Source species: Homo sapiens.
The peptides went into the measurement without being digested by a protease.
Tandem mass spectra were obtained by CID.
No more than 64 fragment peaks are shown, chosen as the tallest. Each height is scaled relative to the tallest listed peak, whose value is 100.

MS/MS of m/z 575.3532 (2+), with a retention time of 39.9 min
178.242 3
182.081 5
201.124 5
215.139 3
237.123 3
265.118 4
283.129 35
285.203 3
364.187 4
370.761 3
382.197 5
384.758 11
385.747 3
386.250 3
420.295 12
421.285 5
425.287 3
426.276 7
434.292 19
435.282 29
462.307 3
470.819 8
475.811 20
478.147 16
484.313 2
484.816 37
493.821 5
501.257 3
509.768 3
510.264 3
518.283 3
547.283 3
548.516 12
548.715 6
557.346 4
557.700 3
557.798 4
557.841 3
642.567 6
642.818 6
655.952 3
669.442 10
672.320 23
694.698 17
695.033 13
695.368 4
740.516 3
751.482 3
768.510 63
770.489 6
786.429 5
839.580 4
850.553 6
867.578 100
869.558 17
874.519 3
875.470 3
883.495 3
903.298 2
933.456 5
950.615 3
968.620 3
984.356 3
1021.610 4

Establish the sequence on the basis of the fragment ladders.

Precursor at m/z 575.3532 and 2+, hence neutral mass 1148.692 Da.

The y-ion series, read from the C-terminus, with a start of 19.018 (water plus a proton):
y1 182.081: +163.063 = Y
y2 283.129: +101.048 = T
y3 382.197: +99.068 = V
y 1021.610: +639.413 = an open gap
From the last y ion to the whole peptide (MH+): 128.09 = K

b-ion ladder, read starting at the N-terminus, from a single proton (1.007):
b2 285.203: +284.196 = a gap, perhaps K + R
b 669.442: +384.239 = an open gap
b 768.510: +99.068 = V
b 867.578: +99.068 = V
b 968.620: +101.042 = T
From the last b ion to the whole peptide (MH+ - H2O): 163.07 = Y

The complement of y 1021.610 lies 156.11 from b 285.203: R

That gives KR<gap 384.239>VVTY; these steps do not settle the rest.

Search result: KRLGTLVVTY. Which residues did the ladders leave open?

LGTL weighs 384.237, for the gap of 384.239.
Peptide mass: 1148.692 Da (calculated).

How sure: 99%
Annotated peaks:
867.578	b8
768.510	b7
484.816	b9²⁺
283.129	y2
475.811	b9-H2O²⁺
434.292	b8²⁺
384.758	b7²⁺
669.442	b6
850.553	b8-NH3
201.124	int(VT)
182.081	y1
382.197	y3
265.118	y2-H2O
364.187	y3-H2O
839.580	a8
1021.610	y9
751.482	b7-NH3
425.287	b8-H2O²⁺
950.615	b9-H2O
740.516	a7
968.620	b9
285.203	b2
215.139	int(TL)